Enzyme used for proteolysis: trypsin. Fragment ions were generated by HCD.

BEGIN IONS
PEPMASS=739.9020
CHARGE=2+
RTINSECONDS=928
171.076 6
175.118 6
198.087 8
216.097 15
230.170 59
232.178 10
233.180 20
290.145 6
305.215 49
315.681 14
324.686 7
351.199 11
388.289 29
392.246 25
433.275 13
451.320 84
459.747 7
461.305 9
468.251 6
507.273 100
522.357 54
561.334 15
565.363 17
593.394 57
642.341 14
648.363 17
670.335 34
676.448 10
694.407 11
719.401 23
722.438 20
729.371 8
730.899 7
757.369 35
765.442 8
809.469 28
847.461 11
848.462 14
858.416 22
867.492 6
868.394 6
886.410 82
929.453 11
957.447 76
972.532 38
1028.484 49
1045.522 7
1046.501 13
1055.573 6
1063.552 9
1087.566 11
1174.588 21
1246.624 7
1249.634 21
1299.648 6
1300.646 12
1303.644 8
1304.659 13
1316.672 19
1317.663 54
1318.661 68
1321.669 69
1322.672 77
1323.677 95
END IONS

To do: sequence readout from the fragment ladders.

Precursor m/z 739.9020 at 2+ works out to 1477.789 Da neutral mass.

The y-ion series, read from the C-terminus, with a start of 19.018 (water plus a proton):
y1 451.320: +432.302 = K(+304.21)
y2 522.357: +71.037 = A
y3 593.394: +71.037 = A
y4 722.438: +129.044 = E
y5 809.469: +87.031 = S
y6 972.532: +163.063 = Y
y7 1087.566: +115.034 = D
Interval from the last y ion to the full peptide (MH+): 391.23 = S with the terminal +304.21

With a proton (1.007) as the starting point, the b ladder from the N-terminus reads:
b1 392.246: +391.239 = S with the terminal +304.21
b2 507.273: +115.027 = D
b3 670.335: +163.062 = Y
b4 757.369: +87.034 = S
b5 886.410: +129.041 = E
b6 957.447: +71.037 = A
b7 1028.484: +71.037 = A
Whole peptide (MH+, less water) minus the last b ion: 432.30 = K(+304.21)

Sequence matched: (tmtpro)-SDYSEAAK(tmtpro) (theoretical mass 1477.791 Da).

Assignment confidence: high, 99%
Peaks accounted for:
507.273  b2
451.320  y1
886.410  b5
957.447  b6
593.394  y3
522.357  y2
1028.484  b7
305.215  intact tag
972.532  y6
757.369  b4
670.335  b3
809.469  y5
392.246  b1
858.416  a5
722.438  y4
642.341  a3
1087.566  y7
929.453  a6
729.371  a4
730.899  parent-H2O++
868.394  b5-H2O